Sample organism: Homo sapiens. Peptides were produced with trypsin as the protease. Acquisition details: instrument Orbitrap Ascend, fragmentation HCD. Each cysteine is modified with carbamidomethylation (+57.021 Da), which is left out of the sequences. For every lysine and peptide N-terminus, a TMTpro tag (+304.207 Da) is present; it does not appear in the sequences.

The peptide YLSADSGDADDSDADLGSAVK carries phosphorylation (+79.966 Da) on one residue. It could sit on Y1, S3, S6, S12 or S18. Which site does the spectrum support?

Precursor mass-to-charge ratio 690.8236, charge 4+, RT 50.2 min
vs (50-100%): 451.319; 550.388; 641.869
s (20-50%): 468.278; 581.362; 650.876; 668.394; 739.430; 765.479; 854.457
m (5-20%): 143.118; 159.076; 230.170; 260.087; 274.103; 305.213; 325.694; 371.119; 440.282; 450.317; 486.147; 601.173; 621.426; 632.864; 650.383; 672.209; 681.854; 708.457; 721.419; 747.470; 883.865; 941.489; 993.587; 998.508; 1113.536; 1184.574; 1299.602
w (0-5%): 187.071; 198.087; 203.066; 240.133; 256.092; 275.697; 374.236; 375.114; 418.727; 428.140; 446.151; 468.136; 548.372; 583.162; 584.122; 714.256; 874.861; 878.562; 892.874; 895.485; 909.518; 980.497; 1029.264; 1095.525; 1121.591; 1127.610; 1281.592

On the basis of b(6) at 941.489, b(8) at 1113.536 and b(9) at 1184.574, the site that fits is S12, not S6. The site that agrees with y(4) at 708.457, y(5) at 765.479 and y(7) at 993.587 is S12 and not S18. Supporting ion data: b(3) at 668.394, b(4) at 739.430 and b(5) at 854.457. Fit: S12, not S3. The modified residue is S12: YLSADSGDADDS(ph)DADLGSAVK.

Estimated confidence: very high
Peak labels: 451.319 = y(1) +K | 550.388 = y(2) +V | 275.697 = y(2)(2+) | 621.426 = y(3) +A | 708.457 = y(4) +S | 765.479 = y(5) +G | 878.562 = y(6) +L | 993.587 = y(7) +D | 468.278 = b(1) +Y | 581.362 = b(2) +L | 668.394 = b(3) +S | 739.430 = b(4) +A | 854.457 = b(5) +D | 941.489 = b(6) +S | 998.508 = b(7) +G | 1113.536 = b(8) +D | 1184.574 = b(9) +A | 1299.602 = b(10) +D | 747.470 = y(5)-H2O | 374.236 = y(5)-H2O(2+) | 650.383 = b(3)-H2O | 721.419 = b(4)-H2O | 980.497 = b(7)-H2O | 1095.525 = b(8)-H2O | 1281.592 = b(10)-H2O | 440.282 = a(1) | 159.076 = internal SA | 187.071 = internal AD | 203.066 = internal DS | 256.092 = internal SAD-H2O | 260.087 = internal DSG | 274.103 = internal SAD | 375.114 = internal DSGD | 305.213 = intact tag